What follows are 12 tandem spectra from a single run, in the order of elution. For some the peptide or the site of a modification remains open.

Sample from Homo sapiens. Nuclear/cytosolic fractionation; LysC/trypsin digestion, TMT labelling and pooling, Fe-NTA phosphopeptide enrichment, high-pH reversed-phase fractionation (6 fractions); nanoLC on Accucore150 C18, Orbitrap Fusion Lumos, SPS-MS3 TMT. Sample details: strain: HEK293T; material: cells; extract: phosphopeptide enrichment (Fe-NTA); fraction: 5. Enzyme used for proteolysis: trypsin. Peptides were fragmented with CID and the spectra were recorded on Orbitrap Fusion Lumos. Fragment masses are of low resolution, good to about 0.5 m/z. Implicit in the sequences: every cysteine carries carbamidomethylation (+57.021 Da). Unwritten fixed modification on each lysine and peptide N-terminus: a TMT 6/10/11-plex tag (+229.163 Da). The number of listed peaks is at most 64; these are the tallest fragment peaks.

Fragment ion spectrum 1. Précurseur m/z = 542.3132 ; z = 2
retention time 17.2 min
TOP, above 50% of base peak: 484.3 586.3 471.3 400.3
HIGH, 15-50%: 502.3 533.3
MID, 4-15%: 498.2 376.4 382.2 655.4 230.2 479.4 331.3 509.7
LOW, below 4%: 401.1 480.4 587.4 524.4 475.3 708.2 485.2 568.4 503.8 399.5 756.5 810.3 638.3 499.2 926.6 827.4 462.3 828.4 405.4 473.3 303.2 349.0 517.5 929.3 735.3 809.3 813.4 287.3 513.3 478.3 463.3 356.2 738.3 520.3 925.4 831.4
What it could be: unknown

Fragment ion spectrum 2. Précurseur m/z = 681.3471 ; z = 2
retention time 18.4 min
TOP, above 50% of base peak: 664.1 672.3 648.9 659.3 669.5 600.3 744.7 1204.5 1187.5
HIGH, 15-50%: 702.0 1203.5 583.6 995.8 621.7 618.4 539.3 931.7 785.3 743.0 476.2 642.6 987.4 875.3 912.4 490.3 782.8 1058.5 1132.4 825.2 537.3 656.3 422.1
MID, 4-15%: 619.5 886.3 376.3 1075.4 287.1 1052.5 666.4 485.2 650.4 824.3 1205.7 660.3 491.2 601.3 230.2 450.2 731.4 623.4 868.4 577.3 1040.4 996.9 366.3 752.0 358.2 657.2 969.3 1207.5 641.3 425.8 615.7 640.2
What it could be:
1) GYSFTTTAER [0.99]
Precursor mass error: -2.2 ppm
Cleavages seen: 8 of 9
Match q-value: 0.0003
Assigned peaks:
* 476.2 = y4
* 577.3 = y5
* 825.2 = y7
* 912.4 = y8
* 1075.4 = y9
* 287.1 = b1
* 450.2 = b2
* 537.3 = b3
* 785.3 = b5
* 886.3 = b6
* 987.4 = b7
* 1058.5 = b8
* 1187.5 = b9
* 358.2 = y3-NH3
* 666.4 = b4-H2O
* 868.4 = b6-H2O
* 969.3 = b7-H2O
* 1040.4 = b8-H2O
* 422.1 = a2
* 656.3 = a4
* 672.3 = prec-H2O 2+

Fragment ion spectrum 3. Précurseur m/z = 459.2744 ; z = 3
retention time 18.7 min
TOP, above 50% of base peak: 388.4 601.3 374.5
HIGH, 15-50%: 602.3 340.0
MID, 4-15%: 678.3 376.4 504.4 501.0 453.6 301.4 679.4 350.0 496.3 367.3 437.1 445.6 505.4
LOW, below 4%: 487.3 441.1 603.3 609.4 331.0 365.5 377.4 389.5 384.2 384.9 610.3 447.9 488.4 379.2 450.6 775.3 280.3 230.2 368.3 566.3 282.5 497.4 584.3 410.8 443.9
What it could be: unidentified

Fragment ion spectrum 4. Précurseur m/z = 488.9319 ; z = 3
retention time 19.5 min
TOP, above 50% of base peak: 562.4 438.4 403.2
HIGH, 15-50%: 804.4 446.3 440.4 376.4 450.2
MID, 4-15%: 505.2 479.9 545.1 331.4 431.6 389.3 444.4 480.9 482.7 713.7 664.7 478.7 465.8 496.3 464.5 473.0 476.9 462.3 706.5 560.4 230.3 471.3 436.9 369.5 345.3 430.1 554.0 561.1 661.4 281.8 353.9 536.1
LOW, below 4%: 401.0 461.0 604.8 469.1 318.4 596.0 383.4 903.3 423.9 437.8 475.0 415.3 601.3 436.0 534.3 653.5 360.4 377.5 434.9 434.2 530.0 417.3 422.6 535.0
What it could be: not identified

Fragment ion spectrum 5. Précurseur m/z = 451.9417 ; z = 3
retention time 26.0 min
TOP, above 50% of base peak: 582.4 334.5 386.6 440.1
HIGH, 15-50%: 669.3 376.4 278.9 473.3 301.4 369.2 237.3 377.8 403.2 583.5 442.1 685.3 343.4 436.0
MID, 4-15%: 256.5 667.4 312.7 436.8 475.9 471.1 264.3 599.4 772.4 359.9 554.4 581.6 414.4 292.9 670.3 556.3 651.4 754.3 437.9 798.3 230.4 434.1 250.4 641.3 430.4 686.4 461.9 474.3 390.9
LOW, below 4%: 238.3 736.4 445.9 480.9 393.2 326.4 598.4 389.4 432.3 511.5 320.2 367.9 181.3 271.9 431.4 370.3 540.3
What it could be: unidentified

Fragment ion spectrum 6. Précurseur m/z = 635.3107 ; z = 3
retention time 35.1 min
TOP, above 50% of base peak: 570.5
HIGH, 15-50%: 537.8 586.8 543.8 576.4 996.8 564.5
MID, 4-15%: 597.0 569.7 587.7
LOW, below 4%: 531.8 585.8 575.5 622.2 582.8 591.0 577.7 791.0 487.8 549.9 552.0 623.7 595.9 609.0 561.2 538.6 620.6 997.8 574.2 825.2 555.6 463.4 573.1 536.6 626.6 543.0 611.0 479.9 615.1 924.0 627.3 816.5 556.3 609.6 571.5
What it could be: unidentified

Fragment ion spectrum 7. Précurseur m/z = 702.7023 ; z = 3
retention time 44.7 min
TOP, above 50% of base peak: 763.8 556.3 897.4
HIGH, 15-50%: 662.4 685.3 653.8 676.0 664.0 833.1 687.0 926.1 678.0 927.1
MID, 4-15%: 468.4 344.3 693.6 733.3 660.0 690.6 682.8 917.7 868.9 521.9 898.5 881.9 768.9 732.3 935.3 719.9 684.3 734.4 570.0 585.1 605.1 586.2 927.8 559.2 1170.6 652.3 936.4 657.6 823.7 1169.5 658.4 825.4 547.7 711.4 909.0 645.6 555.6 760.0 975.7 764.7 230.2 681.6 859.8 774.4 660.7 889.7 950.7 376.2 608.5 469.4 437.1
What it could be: no reliable match

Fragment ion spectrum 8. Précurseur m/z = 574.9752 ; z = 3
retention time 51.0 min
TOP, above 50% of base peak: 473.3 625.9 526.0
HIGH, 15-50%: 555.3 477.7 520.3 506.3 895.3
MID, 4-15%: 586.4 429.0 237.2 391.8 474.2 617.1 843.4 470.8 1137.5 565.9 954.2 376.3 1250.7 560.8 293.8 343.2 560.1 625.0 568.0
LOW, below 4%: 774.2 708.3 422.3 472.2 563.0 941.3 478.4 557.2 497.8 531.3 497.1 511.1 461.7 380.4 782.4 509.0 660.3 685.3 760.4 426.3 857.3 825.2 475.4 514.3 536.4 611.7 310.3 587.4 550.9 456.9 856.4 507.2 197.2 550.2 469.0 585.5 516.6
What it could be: unidentified

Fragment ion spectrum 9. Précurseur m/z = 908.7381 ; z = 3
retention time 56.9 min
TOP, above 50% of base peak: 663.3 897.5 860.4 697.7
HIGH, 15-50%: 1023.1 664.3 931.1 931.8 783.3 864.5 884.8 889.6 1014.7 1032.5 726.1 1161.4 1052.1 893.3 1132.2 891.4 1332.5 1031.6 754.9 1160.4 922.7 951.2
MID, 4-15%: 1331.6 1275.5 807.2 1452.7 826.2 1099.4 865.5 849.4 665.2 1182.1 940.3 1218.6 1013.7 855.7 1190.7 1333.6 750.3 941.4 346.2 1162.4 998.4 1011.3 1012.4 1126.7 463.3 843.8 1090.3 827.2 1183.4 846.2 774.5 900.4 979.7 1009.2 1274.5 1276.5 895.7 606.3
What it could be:
1) GFGDGYNGYGGGPGGGNFGGSPGYGGGR [0.90]
Precursor mass error: -1.0 ppm
Cleavages seen: 13 of 27
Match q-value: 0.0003
Protein's organism: Homo sapiens
Assigned peaks:
* 346.2 = y4
* 750.3 = y8
* 807.2 = y9
* 1011.3 = y11
* 697.7 = y16 2+
* 726.1 = y17 2+
* 783.3 = y19 2+
* 893.3 = y21 2+
* 606.3 = b4
* 826.2 = b6
* 940.3 = b7
* 1160.4 = b9
* 1274.5 = b11
* 1331.6 = b12
* 931.1 = b18 2+
* 1218.6 = b25 2+
* 1275.5 = b27 2+
* 1099.4 = b23-H2O 2+
* 463.3 = a3
* 663.3 = y7 or b5
* 864.5 = y10 or y20 2+
* 1031.6 = y23 2+ or b21 2+
* 827.2 = b6 13C

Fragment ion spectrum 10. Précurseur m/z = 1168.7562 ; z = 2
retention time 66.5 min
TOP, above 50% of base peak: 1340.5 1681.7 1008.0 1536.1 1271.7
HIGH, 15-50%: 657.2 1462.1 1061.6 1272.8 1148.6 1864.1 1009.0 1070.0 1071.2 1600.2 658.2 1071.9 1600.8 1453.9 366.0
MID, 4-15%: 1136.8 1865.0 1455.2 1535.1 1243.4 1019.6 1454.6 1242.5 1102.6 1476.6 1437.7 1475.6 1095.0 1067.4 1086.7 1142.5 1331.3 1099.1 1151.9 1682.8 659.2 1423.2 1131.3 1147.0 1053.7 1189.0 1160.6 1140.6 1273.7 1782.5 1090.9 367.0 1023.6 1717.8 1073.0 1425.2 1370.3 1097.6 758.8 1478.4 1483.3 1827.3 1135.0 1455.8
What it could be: unassigned

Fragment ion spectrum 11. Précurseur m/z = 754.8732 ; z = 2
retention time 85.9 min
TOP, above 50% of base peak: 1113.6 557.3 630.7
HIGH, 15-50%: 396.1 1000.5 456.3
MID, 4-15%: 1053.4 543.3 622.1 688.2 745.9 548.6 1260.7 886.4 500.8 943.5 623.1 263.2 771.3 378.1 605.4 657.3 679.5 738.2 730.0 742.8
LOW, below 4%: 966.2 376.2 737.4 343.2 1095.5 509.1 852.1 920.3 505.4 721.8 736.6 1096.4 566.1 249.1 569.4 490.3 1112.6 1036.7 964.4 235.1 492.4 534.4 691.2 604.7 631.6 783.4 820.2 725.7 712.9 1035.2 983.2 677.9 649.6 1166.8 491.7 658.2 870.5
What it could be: no reliable match

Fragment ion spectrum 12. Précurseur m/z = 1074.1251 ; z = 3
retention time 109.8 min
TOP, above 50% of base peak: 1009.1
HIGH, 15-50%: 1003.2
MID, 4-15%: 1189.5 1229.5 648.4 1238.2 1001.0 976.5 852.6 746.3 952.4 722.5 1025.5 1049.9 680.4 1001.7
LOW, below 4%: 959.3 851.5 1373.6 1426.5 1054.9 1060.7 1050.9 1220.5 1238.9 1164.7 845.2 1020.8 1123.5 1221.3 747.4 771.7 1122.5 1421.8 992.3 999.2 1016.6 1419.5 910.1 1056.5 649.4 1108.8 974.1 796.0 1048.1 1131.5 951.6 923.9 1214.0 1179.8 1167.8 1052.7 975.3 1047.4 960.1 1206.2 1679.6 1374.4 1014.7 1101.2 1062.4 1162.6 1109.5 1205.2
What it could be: none found